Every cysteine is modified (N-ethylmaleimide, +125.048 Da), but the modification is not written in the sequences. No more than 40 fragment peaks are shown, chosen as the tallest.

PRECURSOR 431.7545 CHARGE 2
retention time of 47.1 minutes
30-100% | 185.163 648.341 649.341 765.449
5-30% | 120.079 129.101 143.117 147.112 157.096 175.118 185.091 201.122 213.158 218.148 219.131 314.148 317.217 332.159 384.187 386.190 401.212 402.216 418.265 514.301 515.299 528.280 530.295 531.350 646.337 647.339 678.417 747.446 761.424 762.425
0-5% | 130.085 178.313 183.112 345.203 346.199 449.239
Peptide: PSFLTVAK (confidence 0.99)
Modifications: none
Formula: C41H67N9O11
Explained intensity: 36%
Stretches of unproven order: none
Marked peaks: 120.079 (imm(F)), 129.101 (y1-H2O), 130.085 (y1-NH3), 147.112 (y1), 157.096 (a2), 185.091 (b2), 201.122 (y2-NH3), 218.148 (y2), 314.148 (b3-H2O), 317.217 (y3), 332.159 (b3), 418.265 (y4), 449.239 (int SFLT), 528.280 (b5-H2O), 531.350 (y5), 678.417 (y6), 765.449 (y7)

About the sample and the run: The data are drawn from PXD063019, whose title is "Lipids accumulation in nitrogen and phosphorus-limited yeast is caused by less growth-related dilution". The study's record names Yarrowia lipolytica and Rhodotorula toruloides. Sample conditions: strain: IFO0880; material: cells; method: label-free data-dependent acquisition, Orbitrap Fusion Lumos. The proteins underwent trypsin digestion. The experiment used HCD for fragmentation.